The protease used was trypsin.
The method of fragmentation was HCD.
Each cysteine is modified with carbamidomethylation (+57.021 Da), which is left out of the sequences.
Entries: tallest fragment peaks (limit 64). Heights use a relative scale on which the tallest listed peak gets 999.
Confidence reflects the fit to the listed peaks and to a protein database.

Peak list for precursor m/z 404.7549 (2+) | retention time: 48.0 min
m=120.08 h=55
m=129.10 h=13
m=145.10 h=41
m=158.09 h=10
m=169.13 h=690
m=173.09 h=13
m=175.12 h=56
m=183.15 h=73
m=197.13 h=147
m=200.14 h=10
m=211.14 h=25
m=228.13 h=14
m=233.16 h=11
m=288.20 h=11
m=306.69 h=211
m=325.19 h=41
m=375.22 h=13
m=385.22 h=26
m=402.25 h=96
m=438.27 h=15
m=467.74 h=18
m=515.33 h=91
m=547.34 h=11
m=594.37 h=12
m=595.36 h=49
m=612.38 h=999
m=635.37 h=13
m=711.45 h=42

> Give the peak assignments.
y1 +R (175.12) | y2 +L (288.20) | y3 +N (402.25) | y4 +I (515.33) | y5 +P (612.38) | y5++ (306.69) | y6 +V (711.45) | b2 +PV (197.13) | y1-NH3 (158.09) | y3-NH3 (385.22) | y5-NH3 (595.36) | a2 (169.13) | internal-PI-CO (183.15) | internal-IN-CO (200.14) | internal-PI (211.14) | internal-IN (228.13) | internal-PIN (325.19) | internal-PINL (438.27)

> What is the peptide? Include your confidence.
1) PVPINLR (99%)

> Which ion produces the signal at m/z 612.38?
m/z 612.38, ion y5, the last 5 residues (PINLR), charge 1+.

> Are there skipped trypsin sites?
No, none.

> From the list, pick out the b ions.
b2.

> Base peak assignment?
The ion at m/z 612.38 is y5, corresponding to the last 5 residues (PINLR), charge 1+.